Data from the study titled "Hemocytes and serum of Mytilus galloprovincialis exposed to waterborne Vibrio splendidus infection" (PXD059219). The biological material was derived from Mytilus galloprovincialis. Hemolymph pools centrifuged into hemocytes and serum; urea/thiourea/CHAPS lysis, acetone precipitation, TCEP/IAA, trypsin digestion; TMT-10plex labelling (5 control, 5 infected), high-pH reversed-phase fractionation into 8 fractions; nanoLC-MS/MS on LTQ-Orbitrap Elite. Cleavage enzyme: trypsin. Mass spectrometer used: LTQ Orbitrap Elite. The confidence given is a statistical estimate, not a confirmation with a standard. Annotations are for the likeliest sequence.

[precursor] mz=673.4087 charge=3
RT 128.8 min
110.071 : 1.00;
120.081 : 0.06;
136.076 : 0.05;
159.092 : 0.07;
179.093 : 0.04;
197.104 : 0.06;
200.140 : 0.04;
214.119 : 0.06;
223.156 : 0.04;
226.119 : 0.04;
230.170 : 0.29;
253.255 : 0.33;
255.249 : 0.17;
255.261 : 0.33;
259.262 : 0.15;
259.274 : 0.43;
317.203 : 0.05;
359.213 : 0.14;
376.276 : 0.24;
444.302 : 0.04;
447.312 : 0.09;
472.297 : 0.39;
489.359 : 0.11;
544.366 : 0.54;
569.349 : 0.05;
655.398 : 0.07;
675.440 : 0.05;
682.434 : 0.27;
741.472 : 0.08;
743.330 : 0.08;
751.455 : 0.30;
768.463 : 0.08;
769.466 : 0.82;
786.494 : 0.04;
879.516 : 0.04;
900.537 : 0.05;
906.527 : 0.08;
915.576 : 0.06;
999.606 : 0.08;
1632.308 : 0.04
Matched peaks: 110.071: H immonium, 214.119: internal-VN, 230.170: cleaved tag, 359.213: b1, 376.276: y1, 444.302: a2, 447.312: y2, 472.297: b2, 544.366: y3, 569.349: b3, 655.398: y4-H2O, 682.434: b4, 741.472: a5, 751.455: b5-H2O, 769.466: b5, 786.494: y5, 900.537: y6, 906.527: b6, 999.606: y7
Rank 1: [+229.1629]-EIPLSHIVNIEPAK[+229.1629]
Assignment confidence: confident, 99%
Mods: a TMT 6/10/11-plex tag on the N-terminus and a TMT 6/10/11-plex tag on K14
Explained intensity: 67%
Bond coverage: 12 of 13
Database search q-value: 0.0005
Organism: Mytilus galloprovincialis
Observed mass: 2017.204 Da